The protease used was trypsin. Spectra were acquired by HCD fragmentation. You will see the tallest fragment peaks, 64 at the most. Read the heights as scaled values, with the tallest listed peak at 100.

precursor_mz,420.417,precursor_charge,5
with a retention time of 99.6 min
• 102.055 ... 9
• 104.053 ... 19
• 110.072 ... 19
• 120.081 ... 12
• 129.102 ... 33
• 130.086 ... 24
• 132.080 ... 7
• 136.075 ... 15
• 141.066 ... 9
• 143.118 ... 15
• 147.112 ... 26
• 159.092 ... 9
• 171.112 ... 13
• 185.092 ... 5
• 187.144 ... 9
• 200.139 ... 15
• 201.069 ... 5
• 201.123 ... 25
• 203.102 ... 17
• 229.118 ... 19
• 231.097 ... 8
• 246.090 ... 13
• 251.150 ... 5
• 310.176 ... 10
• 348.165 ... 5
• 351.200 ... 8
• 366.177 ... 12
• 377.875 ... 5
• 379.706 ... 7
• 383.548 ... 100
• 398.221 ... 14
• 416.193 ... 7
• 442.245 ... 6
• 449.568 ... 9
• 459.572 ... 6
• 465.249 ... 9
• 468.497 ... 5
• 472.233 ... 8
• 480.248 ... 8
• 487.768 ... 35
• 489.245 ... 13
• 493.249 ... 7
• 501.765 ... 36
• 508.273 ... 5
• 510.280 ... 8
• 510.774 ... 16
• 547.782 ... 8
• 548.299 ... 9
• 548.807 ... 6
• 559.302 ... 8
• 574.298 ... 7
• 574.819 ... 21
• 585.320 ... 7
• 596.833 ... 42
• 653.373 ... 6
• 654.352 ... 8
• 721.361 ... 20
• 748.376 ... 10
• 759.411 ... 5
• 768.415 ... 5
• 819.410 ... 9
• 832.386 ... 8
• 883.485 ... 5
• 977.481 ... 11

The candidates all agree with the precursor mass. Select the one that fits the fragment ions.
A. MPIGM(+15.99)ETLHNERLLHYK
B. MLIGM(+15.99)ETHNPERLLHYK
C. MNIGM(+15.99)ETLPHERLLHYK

MNIGM(+15.99)ETLPHERLLHYK, labeled C. Matches among the b and y ions: 2 for A, 3 for B and 9 for C.

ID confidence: confident
Matched peaks: y9++ = 596.83; y1-H2O = 129.10; y1 = 147.11; y1-NH3 = 130.09; immonium M = 104.05; immonium H = 110.07; immonium Y = 136.08; y9+++ = 398.22; b2 = 246.09; y2 = 310.18; immonium E = 102.06; y8++ = 548.30; b4 = 416.19; y10++ = 653.37; y12++ = 768.42; y12-H2O++ = 759.41
Likely also present: LGLGTAYIHGMK, charge 3, m/z 420.90; its peaks: b2 = 171.11; y4 = 472.23; y5 = 585.32; y6 = 748.38; y7 = 819.41; y9 = 977.48